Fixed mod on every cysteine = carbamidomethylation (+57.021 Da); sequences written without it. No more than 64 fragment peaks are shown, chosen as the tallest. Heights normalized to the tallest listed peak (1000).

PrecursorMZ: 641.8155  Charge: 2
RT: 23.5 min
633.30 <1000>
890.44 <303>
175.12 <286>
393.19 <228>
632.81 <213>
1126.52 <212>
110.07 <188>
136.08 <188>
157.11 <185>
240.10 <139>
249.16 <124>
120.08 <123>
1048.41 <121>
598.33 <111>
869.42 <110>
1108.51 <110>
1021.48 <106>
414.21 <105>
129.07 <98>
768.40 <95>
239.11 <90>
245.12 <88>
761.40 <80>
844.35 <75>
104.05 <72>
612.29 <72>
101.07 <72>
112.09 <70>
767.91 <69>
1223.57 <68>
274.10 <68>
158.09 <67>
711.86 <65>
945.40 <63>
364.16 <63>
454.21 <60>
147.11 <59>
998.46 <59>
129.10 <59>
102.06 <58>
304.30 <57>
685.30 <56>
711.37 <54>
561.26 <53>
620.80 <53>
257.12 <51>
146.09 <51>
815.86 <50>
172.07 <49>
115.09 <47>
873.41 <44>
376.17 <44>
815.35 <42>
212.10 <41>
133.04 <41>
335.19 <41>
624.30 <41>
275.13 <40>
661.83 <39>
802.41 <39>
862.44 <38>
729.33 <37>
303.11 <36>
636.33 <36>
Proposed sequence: RQEAIYEMSR (prob. 99%)
PTMs: none
Elemental formula: C53H87N17O18S
Calculated monoisotopic mass: 1281.6136 Da
Error: +2.2 ppm
Bonds covered: 8 of 9
Source protein: Neuroepithelial cell-transforming gene 1 protein (NET1, Q7Z628)
Protein's organism: Homo sapiens
Ion assignments: imm. Q = 101.07, imm. E = 102.06, imm. M = 104.05, imm. R-NH3 = 112.09, imm. Y = 136.08, y1-H2O = 157.11, y1-NH3 = 158.09, y1 = 175.12, y2-NH3 = 245.12, y3-NH3 = 376.17, y3 = 393.19, b3 = 414.21, b5 = 598.33, p-H2O++ = 632.81, p-NH3++ = 633.30, y5 = 685.30, b6 = 761.40, a7 = 862.44, y7 = 869.42, b7-NH3 = 873.41, b7 = 890.44, y8 = 998.46, b8 = 1021.48, b9 = 1108.51, y9 = 1126.52

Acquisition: The sample derives from Homo sapiens. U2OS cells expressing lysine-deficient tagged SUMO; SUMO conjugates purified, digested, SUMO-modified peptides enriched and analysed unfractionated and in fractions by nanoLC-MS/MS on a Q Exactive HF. Digestion protease: trypsin. Which fragmentation method? HCD.